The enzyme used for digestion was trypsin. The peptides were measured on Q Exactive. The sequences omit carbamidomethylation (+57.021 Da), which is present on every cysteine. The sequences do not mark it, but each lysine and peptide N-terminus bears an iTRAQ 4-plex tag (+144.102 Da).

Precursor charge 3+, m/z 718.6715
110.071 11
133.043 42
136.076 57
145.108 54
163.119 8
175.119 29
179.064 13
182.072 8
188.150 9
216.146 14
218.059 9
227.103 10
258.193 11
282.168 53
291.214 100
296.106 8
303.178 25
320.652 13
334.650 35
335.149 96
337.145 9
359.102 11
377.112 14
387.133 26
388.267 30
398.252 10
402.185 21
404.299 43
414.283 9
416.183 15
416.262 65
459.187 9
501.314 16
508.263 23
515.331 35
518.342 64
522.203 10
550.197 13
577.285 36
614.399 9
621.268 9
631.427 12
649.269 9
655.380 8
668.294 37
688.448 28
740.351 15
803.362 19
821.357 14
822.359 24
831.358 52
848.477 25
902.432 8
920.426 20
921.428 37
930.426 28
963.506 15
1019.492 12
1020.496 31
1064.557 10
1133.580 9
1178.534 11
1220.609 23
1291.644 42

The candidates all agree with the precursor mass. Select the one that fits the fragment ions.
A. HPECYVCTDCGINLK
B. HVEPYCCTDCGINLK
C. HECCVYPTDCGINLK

Candidate A, HPECYVCTDCGINLK. Matched ions (b and y): 15 for A, 10 for B and 9 for C.

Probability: 99%
Explained peaks: 291.214 is y1, 404.299 is y2, 518.342 is y3, 631.427 is y4, 688.448 is y5, 848.477 is y6, 963.506 is y7, 1064.557 is y8, 282.168 is b1, 508.263 is b3, 668.294 is b4, 334.650 is b4(2+), 831.358 is b5, 416.183 is b5(2+), 930.426 is b6, 501.314 is y3-17, 614.399 is y4-17, 803.362 is a5, 902.432 is a6, 218.059 is internal CG, 227.103 is internal PE, 359.102 is internal CTD-18, 377.112 is internal CTD, 387.133 is internal PEC, 550.197 is internal PECY, 649.269 is internal PECYV, 110.071 is H immonium, 133.043 is C(cam) immonium, 136.076 is Y immonium, 145.108 is cleaved tag